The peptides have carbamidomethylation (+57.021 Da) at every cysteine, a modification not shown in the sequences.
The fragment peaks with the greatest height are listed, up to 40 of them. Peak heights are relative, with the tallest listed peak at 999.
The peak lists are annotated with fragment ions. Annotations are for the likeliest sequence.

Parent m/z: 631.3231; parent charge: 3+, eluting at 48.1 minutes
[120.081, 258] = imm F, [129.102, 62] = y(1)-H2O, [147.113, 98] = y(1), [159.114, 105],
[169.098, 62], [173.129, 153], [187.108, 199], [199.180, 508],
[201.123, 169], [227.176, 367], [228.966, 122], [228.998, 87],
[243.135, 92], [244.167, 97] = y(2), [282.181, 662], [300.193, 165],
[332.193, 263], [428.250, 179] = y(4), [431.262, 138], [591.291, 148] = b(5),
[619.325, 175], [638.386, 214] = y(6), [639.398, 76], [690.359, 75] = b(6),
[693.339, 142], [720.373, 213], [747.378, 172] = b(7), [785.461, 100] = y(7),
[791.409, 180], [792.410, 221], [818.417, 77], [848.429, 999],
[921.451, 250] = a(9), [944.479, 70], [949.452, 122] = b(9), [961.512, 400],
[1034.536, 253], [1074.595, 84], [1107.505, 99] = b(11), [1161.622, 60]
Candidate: RFSAEVGSDSAFPLPSPK
Match confidence: almost certain
Not ruled out: none close
Modified residues: none
Calculated monoisotopic mass: 1890.9476 Da
Precursor error: -0.1 ppm
Share of listed intensity explained: 24%
Cleavages seen: 9 of 17
Precursor neutral mass: 1890.947 Da
Stretches of unproven order: R1-E5, S8-D9, S10-A11, P13-L14, P15-S16
Probable co-eluting peptide: VSLLGATGMVGQK, 2+, precursor 630.85. Ions: b(2) 187.108, b(3) 300.193, y(3) 332.193, y(4) 431.262, y(6) 619.325, y(7) 720.373, y(8) 791.409, y(9) 848.429, y(10) 961.512, y(11) 1074.595

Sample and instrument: Sample conditions: organism: Metallosphaera javensis; material: whole cells; treatment: none (host monoculture). The sample was digested using trypsin. Acquisition details: instrument Orbitrap Exploris 480, fragmentation HCD.